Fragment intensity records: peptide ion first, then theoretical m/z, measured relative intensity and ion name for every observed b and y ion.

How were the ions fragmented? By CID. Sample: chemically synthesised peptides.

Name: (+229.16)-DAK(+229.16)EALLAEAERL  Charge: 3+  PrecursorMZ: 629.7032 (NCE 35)
800.453:999[b11²⁺]  700.414:976[b9²⁺]  487.290:908[b5²⁺]  543.832:795[b6²⁺]  600.374:795[b7²⁺]
488.283:681[y4]  736.438:613[y11²⁺]  801.446:545[y7]  635.892:500[b8²⁺]  688.362:454[y6]
771.956:454[y12²⁺]  451.771:409[b4²⁺]  345.197:272[b1]  985.568:227[y9]  288.203:204[y2]
387.250:204[b3²⁺]  914.531:182[y8]  617.325:91[y5]  1114.610:68[y10]  416.234:45[b2]
973.572:45[b5]  1086.656:45[b6]  417.246:23[y3]  902.535:23[b4]

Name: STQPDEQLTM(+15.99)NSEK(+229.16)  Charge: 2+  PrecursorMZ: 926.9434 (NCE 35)
768.874:999[y11²⁺]  954.476:160[y6]  832.904:100[y12²⁺]  1067.560:100[y7]  706.393:90[y4]
853.429:90[y5]  899.411:70[b8]  592.350:60[y3]  376.276:50[y1]  1536.741:50[y11]
883.427:40[y13²⁺]  1195.619:40[y8]  505.318:30[y2]  658.268:30[b6]  786.326:30[b7]
1324.662:30[y9]  1000.458:20[b9]  1147.494:20[b10]  1477.611:20[b13]  598.313:10[y8²⁺]
1261.536:10[b11]

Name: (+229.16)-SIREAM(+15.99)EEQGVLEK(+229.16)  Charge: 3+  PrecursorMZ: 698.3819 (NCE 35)
618.402:999[y3]  376.276:599[y1]  505.318:599[y2]  596.297:599[b8²⁺]  660.327:599[b9²⁺]
688.838:599[b10²⁺]  738.372:599[b11²⁺]  794.914:599[b12²⁺]  774.492:400[y5]  859.435:400[b13²⁺]
933.503:400[b6]  531.776:200[b7²⁺]  654.339:200[y9²⁺]  902.551:200[y6]